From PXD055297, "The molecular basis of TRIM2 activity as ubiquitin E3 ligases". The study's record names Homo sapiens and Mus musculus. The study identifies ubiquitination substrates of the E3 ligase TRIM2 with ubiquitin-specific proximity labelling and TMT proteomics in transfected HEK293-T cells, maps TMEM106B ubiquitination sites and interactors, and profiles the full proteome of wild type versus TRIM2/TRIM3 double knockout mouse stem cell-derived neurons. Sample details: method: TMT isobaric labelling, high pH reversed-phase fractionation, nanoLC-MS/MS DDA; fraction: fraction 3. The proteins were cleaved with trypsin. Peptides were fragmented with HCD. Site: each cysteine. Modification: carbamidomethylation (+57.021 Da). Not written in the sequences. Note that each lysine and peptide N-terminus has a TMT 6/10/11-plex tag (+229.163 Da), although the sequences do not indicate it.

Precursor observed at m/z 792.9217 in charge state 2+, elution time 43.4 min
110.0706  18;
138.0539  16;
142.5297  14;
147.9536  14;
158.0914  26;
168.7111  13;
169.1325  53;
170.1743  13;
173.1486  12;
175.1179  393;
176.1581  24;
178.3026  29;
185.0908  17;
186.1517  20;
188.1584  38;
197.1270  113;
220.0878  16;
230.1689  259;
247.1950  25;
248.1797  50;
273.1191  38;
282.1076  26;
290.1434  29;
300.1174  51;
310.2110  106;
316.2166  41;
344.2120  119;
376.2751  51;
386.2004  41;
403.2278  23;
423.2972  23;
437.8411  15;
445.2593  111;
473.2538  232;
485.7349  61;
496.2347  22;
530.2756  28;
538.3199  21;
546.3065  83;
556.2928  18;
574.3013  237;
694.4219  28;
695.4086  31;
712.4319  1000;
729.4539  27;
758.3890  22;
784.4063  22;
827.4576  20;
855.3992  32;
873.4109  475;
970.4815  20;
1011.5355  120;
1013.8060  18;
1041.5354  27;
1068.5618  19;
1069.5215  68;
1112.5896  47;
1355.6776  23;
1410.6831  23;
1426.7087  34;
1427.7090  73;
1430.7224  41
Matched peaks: 175.1179 [y1 +R] | 290.1434 [y2 +D] | 403.2278 [y3 +I] | 712.4319 [y6 +PVI] | 827.4576 [y7 +D] | 1011.5355 [y9 +PS] | 1112.5896 [y10 +T] | 344.2120 [b1 +N] | 473.2538 [b2 +E] | 574.3013 [b3 +T] | 758.3890 [b5 +PS] | 873.4109 [b6 +D] | 1069.5215 [b8 +PV] | 158.0914 [y1-NH3] | 273.1191 [y2-NH3] | 386.2004 [y3-NH3] | 694.4219 [y6-H2O] | 695.4086 [y6-NH3] | 556.2928 [b3-H2O] | 855.3992 [b6-H2O] | 316.2166 [a1] | 445.2593 [a2] | 546.3065 [a3] | 1041.5354 [a8] | 784.4063 [prec-NH3^2] | 169.1325 [int(PV-CO)] | 185.0908 [int(PS)] | 197.1270 [int(PV)] | 282.1076 [int(PSD-H2O)] | 300.1174 [int(PSD)] | 310.2110 [int(PVI)] | 423.2972 [int(PVII)] | 496.2347 [int(PSDPV)] | 538.3199 [int(PVIID)] | 230.1689 [cleaved tag]
Peptide candidates:
1. NETPSDPVIIDR: 99%
Chemical formula: C65[13C]4H114N17[15N]O24 | Precursor mass error: -4.4 ppm | Matched intensity: 84% | Order taken from the database: P4-S5, P7-V8